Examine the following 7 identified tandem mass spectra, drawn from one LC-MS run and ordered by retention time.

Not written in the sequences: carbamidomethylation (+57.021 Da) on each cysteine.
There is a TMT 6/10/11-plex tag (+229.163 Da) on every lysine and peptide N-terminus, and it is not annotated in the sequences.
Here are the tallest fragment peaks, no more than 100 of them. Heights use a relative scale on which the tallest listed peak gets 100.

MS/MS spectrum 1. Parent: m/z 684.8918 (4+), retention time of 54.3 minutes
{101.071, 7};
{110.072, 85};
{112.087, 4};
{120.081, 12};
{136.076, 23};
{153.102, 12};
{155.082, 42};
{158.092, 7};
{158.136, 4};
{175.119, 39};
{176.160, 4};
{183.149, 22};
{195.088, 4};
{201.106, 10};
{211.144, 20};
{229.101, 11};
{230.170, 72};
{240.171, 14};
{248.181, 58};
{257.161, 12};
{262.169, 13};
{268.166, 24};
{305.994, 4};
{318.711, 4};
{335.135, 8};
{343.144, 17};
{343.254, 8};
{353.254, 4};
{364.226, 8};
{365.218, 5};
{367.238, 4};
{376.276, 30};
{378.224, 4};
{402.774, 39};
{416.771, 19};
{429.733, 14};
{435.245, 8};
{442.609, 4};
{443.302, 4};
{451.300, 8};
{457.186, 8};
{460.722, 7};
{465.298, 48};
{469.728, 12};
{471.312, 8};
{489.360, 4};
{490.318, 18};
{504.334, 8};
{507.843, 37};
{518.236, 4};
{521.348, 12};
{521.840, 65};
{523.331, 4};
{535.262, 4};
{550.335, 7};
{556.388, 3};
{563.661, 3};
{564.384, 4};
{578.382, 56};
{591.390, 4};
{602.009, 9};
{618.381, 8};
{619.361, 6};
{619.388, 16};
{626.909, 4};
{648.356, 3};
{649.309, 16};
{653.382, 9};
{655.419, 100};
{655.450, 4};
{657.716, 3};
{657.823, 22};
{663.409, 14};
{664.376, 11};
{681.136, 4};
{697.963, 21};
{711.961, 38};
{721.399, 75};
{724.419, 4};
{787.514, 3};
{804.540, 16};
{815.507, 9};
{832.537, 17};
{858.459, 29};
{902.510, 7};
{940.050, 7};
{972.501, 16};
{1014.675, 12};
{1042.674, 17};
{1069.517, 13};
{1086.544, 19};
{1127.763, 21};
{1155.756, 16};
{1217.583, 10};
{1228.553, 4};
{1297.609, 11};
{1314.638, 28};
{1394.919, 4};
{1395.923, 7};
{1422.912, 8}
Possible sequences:
1) HRIPVPILPGLPMNNHGNYIVR: confident, 99%
Modified residues: only the fixed ones
Elemental formula: C122[13C]4H203N36[15N]O29S
Ions assigned: 110.072 -> immonium H, 112.087 -> immonium R-NH3, 136.076 -> immonium Y, 155.082 -> internal-PG, 158.092 -> y1-NH3, 175.119 -> y1, 183.149 -> internal-IP-CO, 195.088 -> internal-HG, 201.106 -> internal-PM-CO, 211.144 -> internal-IP, 229.101 -> internal-PM, 230.170 -> cleaved tag, 257.161 -> y2-NH3, 262.169 -> b2^2, 268.166 -> internal-LPG, 318.711 -> b3^2, 335.135 -> internal-GNY, 343.144 -> internal-PMN, 365.218 -> internal-PGLP, 367.238 -> b4^2, 416.771 -> b5^2, 429.733 -> y7^2, 457.186 -> internal-PMNN, 465.298 -> b6^2, 521.840 -> b7^2, 523.331 -> b2, 535.262 -> y9-NH3^2, 550.335 -> y4, 578.382 -> b8^2, 591.390 -> internal-PILPGL, 619.388 -> b3-NH3, 626.909 -> b9^2, 649.309 -> y11-NH3^2, 655.419 -> b10^2, 657.823 -> y11^2, 664.376 -> y5, 711.961 -> b11^2, 721.399 -> y6, 804.540 -> a5, 815.507 -> b5-NH3, 832.537 -> b5, 858.459 -> y7, 940.050 -> b15^2, 972.501 -> y8, 1014.675 -> a7, 1042.674 -> b7, 1069.517 -> y9-NH3, 1086.544 -> y9, 1127.763 -> a8, 1155.756 -> b8, 1217.583 -> y10, 1297.609 -> y11-NH3, 1314.638 -> y11, 1394.919 -> a11, 1422.912 -> b11

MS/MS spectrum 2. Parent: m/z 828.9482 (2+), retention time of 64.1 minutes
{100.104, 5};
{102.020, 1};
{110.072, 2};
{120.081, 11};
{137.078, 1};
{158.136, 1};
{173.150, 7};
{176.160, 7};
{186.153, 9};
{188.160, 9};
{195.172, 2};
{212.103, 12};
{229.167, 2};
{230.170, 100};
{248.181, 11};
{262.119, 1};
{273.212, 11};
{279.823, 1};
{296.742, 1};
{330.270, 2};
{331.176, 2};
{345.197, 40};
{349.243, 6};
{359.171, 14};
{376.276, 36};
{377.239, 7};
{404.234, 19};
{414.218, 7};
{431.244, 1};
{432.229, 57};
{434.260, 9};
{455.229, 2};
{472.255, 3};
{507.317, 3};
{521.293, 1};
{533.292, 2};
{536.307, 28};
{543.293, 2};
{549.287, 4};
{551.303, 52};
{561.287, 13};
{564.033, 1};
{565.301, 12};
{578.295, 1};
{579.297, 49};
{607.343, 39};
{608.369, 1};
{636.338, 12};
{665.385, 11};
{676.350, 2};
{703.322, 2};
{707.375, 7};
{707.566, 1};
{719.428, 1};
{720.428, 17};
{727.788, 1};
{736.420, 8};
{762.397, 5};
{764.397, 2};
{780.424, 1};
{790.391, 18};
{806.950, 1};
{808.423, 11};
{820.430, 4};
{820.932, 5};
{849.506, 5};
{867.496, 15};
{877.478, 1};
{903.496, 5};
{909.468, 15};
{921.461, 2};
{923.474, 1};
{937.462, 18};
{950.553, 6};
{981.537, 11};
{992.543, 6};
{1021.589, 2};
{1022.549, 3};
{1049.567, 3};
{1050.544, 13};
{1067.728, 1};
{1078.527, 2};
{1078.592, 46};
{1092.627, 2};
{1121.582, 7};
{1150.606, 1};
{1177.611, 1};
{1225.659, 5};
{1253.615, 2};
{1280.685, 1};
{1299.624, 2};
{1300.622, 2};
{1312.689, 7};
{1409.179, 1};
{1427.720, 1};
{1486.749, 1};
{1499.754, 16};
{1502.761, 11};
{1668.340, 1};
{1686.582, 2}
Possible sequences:
1) DSFPNFLACK: confident, 99%
Modified residues: only the fixed ones
Elemental formula: C70[13C]8H119N15[15N]2O20S
Ions assigned: 120.081 -> immonium F, 212.103 -> internal-PN, 230.170 -> cleaved tag, 262.119 -> internal-NF, 345.197 -> b1, 359.171 -> internal-FPN, 376.276 -> y1, 404.234 -> a2, 414.218 -> b2-H2O, 432.229 -> b2, 472.255 -> internal-PNFL, 536.307 -> y2, 543.293 -> internal-PNFLA, 551.303 -> a3, 561.287 -> b3-H2O, 579.297 -> b3, 607.343 -> y3, 676.350 -> b4, 703.322 -> internal-PNFLAC, 720.428 -> y4, 762.397 -> a5, 790.391 -> b5, 820.430 -> precursor-NH3^2, 820.932 -> precursor-NH3^2+i, 867.496 -> y5, 909.468 -> a6, 937.462 -> b6, 981.537 -> y6, 1022.549 -> a7, 1050.544 -> b7, 1078.592 -> y7, 1121.582 -> b8, 1225.659 -> y8, 1312.689 -> y9
Another precursor seems to contribute: FGMAATLAGTMK (2+), giving 434.260 -> b2, 507.317 -> y2, 565.301 -> b3, 636.338 -> b4, 665.385 -> y4, 707.375 -> b5, 736.420 -> y5, 808.423 -> b6, 849.506 -> y6, 950.553 -> y7, 992.543 -> b8, 1021.589 -> y8, 1049.567 -> b9, 1092.627 -> y9, 1150.606 -> b10, 1280.685 -> y11

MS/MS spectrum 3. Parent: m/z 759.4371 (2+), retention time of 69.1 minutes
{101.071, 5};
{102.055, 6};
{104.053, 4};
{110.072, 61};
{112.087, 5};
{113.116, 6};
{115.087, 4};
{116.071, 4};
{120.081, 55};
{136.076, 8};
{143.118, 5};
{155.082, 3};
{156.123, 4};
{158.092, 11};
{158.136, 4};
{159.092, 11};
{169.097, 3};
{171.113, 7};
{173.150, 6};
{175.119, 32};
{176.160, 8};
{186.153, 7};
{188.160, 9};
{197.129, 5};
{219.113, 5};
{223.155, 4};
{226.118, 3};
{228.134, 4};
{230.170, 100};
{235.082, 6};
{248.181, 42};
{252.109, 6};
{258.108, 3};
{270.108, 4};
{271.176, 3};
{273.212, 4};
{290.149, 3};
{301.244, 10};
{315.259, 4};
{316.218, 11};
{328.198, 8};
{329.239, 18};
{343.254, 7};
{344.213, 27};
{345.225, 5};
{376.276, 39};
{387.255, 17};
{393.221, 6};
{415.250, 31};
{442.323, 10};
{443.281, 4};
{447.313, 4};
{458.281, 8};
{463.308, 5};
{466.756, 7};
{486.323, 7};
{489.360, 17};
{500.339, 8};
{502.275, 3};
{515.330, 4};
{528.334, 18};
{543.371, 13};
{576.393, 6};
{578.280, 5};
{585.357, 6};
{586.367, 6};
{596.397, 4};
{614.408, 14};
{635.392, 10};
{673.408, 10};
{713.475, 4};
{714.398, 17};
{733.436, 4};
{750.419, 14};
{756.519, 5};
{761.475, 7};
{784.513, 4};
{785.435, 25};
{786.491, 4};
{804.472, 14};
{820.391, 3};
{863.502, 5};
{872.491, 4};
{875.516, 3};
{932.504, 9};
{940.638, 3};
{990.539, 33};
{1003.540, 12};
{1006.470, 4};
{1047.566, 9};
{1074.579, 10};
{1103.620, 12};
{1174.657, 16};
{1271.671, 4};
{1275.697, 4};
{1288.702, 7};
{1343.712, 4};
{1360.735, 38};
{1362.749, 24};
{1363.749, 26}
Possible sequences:
1) NAIGEAFAAVGLR: confident, 99%
Modified residues: only the fixed ones
Elemental formula: C65[13C]4H113N18[15N]O19
Ions assigned: 102.055 -> immonium E, 112.087 -> immonium R-NH3, 120.081 -> immonium F, 158.092 -> y1-NH3, 175.119 -> y1, 228.134 -> internal-AVG, 230.170 -> cleaved tag, 258.108 -> internal-GEA, 271.176 -> y2-NH3, 290.149 -> internal-AFA, 316.218 -> a1, 328.198 -> y3-NH3, 344.213 -> b1, 345.225 -> y3, 387.255 -> a2, 415.250 -> b2, 500.339 -> a3, 515.330 -> y5, 528.334 -> b3, 585.357 -> b4, 586.367 -> y6, 714.398 -> b5, 733.436 -> y7, 785.435 -> b6, 804.472 -> y8, 932.504 -> b7, 990.539 -> y10, 1003.540 -> b8, 1074.579 -> b9, 1103.620 -> y11, 1174.657 -> y12

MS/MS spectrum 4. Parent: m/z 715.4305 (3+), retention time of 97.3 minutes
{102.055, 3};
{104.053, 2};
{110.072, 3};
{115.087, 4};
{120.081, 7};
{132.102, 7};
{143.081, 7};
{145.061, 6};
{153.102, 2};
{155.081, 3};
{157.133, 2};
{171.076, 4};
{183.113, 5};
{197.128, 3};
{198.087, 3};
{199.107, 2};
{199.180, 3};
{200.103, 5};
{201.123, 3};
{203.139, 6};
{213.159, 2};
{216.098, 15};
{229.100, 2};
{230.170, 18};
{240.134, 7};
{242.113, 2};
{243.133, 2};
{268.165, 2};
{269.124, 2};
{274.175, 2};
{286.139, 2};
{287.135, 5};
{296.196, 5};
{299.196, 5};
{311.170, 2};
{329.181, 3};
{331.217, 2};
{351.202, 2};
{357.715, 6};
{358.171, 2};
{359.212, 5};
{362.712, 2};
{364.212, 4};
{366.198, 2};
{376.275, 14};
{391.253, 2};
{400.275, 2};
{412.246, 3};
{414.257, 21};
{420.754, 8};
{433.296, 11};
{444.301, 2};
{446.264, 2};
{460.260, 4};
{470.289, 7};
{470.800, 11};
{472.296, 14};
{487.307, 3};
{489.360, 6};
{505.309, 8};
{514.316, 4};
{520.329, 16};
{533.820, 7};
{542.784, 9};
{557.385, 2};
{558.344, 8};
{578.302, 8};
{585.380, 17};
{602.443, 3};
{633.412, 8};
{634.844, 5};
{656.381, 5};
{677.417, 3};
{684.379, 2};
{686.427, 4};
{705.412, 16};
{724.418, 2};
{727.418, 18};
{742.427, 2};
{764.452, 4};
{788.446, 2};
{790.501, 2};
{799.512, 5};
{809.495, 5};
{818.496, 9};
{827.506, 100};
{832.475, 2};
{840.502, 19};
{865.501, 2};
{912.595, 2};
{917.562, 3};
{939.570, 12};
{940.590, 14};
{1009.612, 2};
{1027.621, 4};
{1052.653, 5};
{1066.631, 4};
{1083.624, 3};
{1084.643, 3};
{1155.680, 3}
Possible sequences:
1) TEPVALVLLNTMLSGK: confident, 99%
Modified residues: only the fixed ones
Elemental formula: C91[13C]8H172N20[15N]2O27S
Ions assigned: 102.055 -> immonium E, 104.053 -> immonium M, 230.170 -> cleaved tag, 331.217 -> b1, 376.275 -> y1, 433.296 -> y2, 460.260 -> b2, 520.329 -> y3, 633.412 -> y4, 656.381 -> b4, 727.418 -> b5, 764.452 -> y5, 840.502 -> b6, 865.501 -> y6, 939.570 -> b7, 1052.653 -> b8

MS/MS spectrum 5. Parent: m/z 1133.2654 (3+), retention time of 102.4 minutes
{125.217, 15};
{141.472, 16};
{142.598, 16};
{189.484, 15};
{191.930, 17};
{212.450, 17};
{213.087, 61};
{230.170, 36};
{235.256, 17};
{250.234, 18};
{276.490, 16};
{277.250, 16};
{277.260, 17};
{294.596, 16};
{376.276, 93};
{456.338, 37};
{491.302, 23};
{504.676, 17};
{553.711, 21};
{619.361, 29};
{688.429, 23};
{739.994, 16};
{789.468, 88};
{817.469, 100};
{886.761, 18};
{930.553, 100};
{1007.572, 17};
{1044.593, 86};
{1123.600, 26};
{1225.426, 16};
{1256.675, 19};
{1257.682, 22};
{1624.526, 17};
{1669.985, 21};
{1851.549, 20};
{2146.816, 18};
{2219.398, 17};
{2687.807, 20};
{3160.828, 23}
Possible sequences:
1) LLTMEINPDYAAITQQMLDFAGLQDK: probable, 90%
Modified residues: only the fixed ones
Elemental formula: C146[13C]8H247N33[15N]2O46S2
Ions assigned: 213.087 -> internal-PD, 230.170 -> cleaved tag, 376.276 -> y1, 456.338 -> b2, 491.302 -> y2, 619.361 -> y3, 688.429 -> b4, 789.468 -> y5, 817.469 -> b5, 930.553 -> b6, 1007.572 -> y7, 1044.593 -> b7, 1256.675 -> b9, 1257.682 -> b9+i

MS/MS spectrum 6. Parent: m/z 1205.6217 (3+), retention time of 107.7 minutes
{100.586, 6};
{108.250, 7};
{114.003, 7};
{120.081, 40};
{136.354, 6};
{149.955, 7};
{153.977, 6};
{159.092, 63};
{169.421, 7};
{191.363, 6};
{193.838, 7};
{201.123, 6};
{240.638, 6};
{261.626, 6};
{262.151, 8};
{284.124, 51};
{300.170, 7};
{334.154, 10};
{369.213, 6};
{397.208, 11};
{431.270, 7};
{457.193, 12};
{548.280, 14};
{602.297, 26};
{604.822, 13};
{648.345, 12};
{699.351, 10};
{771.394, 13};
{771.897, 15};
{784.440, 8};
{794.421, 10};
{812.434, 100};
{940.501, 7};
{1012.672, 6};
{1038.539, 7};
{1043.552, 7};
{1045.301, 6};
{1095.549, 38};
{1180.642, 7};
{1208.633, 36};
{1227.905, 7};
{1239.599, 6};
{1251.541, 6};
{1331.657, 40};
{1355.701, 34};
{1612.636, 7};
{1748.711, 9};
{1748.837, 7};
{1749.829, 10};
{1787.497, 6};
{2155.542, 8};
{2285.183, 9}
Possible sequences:
1) GGEEPLPEGLFWLLVTGQMPTEEQVSWLSR: probable, 90%
Modified residues: only the fixed ones
Elemental formula: C162[13C]4H253N38[15N]O49S
Ions assigned: 120.081 -> immonium F, 159.092 -> immonium W, 201.123 -> internal-VT, 262.151 -> y2, 284.124 -> internal-PEG, 300.170 -> internal-WL, 334.154 -> internal-FW, 397.208 -> internal-LPEG, 457.193 -> internal-PTEE, 602.297 -> b4, 648.345 -> y5, 699.351 -> b5, 784.440 -> a6, 794.421 -> b6-H2O, 812.434 -> b6, 1095.549 -> b9, 1180.642 -> a10, 1208.633 -> b10, 1331.657 -> y11, 1355.701 -> b11, 1748.837 -> y15, 1749.829 -> y15+i

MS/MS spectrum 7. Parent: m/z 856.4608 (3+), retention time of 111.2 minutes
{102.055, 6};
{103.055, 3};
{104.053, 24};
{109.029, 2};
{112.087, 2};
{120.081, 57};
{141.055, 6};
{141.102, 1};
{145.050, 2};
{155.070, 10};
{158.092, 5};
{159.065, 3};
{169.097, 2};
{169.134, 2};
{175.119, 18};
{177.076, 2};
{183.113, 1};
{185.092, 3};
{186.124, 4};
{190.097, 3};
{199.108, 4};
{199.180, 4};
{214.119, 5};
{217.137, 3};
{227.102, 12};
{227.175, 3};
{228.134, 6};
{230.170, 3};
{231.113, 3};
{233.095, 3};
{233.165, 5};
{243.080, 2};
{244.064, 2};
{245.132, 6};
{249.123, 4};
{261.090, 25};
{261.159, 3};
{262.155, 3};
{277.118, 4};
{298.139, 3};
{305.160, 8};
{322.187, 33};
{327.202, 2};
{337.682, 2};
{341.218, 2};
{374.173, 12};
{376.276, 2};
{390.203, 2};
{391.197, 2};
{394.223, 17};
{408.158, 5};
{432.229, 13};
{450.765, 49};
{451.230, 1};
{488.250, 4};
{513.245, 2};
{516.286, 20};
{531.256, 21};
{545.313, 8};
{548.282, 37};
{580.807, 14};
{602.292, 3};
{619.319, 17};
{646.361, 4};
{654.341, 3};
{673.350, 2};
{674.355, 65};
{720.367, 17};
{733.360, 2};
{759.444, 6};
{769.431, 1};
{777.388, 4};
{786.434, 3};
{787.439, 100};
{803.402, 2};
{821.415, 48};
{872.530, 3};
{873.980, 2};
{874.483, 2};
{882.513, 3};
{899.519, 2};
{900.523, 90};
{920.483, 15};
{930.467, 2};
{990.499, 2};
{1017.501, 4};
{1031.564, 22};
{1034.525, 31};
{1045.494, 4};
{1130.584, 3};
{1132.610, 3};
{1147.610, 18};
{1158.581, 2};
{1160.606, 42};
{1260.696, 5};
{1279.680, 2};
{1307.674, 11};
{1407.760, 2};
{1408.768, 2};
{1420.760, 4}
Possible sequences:
1) SDIEILMEFLLNVTTAPEFR: confident, 99%
Modified residues: only the fixed ones
Elemental formula: C114[13C]4H188N25[15N]O35S
Ions assigned: 102.055 -> immonium E, 104.053 -> immonium M, 112.087 -> immonium R-NH3, 120.081 -> immonium F, 141.102 -> internal-AP-CO, 158.092 -> y1-NH3, 169.097 -> internal-AP, 175.119 -> y1, 186.124 -> internal-NV-CO, 199.108 -> internal-PE-CO, 199.180 -> internal-IL-CO, 214.119 -> internal-NV, 217.137 -> internal-LM-CO, 227.102 -> internal-PE, 227.175 -> internal-IL, 228.134 -> internal-LN, 230.170 -> cleaved tag, 233.095 -> internal-ME-CO, 233.165 -> internal-FL-CO, 243.080 -> internal-ME-H2O, 245.132 -> internal-LM, 249.123 -> internal-EF-CO, 261.090 -> internal-ME, 261.159 -> internal-FL, 277.118 -> internal-EF, 298.139 -> internal-APE, 305.160 -> y2-NH3, 322.187 -> y2, 327.202 -> internal-LNV, 341.218 -> internal-LLN, 374.173 -> internal-LME, 390.203 -> internal-EFL, 408.158 -> internal-MEF, 432.229 -> b2, 451.230 -> y3, 531.256 -> y4-NH3, 545.313 -> b3, 548.282 -> y4, 602.292 -> y5-NH3, 619.319 -> y5, 646.361 -> a4, 674.355 -> b4, 720.367 -> y6, 759.444 -> a5, 769.431 -> b5-H2O, 787.439 -> b5, 803.402 -> y7-H2O, 821.415 -> y7, 872.530 -> a6, 882.513 -> b6-H2O, 900.523 -> b6, 920.483 -> y8, 1017.501 -> y9-NH3, 1031.564 -> b7, 1034.525 -> y9, 1130.584 -> y10-NH3, 1132.610 -> a8, 1147.610 -> y10, 1160.606 -> b8, 1260.696 -> y11, 1279.680 -> a9, 1307.674 -> b9, 1407.760 -> y12, 1408.768 -> y12+i, 1420.760 -> b10

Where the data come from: The sample was obtained from Mus musculus. The study examines how protein isoform usage in the mouse heart changes with age and with isoproterenol-induced pathological hypertrophy, compared with the fetal gene program. Adult and aged mice of both sexes received saline or isoproterenol by osmotic pump for 7 or 14 days. Left ventricle proteomes were multiplexed with TMT 10-plex. Left ventricles homogenized and sonicated, trypsin digested, TMT 10-plex labelled, high-pH reversed-phase fractionated; nanoLC on Easy-nLC, 120 min gradient, Q-Exactive HF DDA top 15. Sample conditions: strain: C57BL/6J; material: heart left ventricle. Enzyme used for proteolysis: trypsin. Tandem mass spectra were obtained by HCD.